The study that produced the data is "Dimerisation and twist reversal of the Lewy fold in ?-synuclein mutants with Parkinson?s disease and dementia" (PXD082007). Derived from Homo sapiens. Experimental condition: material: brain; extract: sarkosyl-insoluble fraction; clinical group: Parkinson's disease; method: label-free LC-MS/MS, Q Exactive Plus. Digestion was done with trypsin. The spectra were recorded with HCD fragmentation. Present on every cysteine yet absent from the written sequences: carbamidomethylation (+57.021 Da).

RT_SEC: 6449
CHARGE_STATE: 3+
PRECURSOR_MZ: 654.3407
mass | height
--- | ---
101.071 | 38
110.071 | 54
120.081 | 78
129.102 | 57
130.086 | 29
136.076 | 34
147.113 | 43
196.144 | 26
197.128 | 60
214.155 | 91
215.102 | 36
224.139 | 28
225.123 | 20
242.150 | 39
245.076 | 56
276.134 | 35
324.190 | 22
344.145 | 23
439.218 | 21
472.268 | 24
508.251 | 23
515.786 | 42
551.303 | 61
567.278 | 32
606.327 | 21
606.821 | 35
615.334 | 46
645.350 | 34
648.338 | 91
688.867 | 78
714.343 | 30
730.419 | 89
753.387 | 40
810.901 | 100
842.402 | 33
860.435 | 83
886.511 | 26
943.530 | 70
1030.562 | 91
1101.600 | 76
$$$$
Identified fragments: {"147.113": "y1 +K", "730.419": "y6", "886.511": "y8 +GV", "943.530": "y9 +G", "472.268": "y9 2+", "1030.562": "y10 +S", "515.786": "y10 2+", "1101.600": "y11 +A", "551.303": "y11 2+", "615.334": "y12 2+ +Q", "688.867": "y13 2+ +F", "753.387": "y14 2+ +E", "810.901": "y15 2+ +D", "860.435": "y16 2+ +V", "242.150": "b2 +QL", "129.102": "y1-H2O", "130.086": "y1-NH3", "606.327": "y12-H2O 2+", "606.821": "y12-NH3 2+", "224.139": "b2-H2O", "225.123": "b2-NH3", "324.190": "b3-NH3", "439.218": "b4-NH3", "567.278": "b5-H2O", "714.343": "b6-H2O", "842.402": "b7-H2O", "101.071": "a1", "214.155": "a2", "648.338": "precursor-H2O 3+", "215.102": "internal VD", "245.076": "internal DE", "276.134": "internal FQ", "344.145": "internal VDE", "120.081": "immonium F"}
First choice: QLVDEFQASGGVGERLQK (prob. 99%)
Modifications: none; Chemical formula: C84H137N25O29; Precursor error: -0.6 ppm; Intensity explained: 88%; Source protein: Carnitine O-acetyltransferase (CRAT, P43155)